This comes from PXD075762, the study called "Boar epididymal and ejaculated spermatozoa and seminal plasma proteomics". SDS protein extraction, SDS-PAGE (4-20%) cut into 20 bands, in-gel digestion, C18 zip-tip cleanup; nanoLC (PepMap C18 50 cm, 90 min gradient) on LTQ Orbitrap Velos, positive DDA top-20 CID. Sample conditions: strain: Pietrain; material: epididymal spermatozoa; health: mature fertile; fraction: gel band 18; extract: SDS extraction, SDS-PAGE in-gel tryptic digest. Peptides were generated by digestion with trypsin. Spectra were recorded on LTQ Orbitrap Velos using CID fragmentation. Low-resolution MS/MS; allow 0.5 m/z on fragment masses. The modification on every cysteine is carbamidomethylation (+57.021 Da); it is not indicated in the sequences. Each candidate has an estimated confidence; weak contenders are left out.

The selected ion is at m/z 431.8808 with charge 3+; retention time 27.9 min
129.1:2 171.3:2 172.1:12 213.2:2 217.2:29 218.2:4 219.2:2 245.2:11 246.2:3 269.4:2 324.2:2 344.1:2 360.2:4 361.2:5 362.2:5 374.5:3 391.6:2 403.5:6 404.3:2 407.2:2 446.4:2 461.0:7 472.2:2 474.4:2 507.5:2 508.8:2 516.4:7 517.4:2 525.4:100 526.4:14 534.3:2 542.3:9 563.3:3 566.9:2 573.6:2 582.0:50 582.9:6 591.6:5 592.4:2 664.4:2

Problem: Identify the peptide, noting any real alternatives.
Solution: {"MIEDTLGACKR": "confident"}

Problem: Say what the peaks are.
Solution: y5 591.6, y7++ 403.5, y8++ 461.0, y9++ 525.4, y10++ 582.0, b2 245.2, y3-NH3 446.4, a2 217.2

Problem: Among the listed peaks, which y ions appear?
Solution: y5, y7, y8, y9 and y10.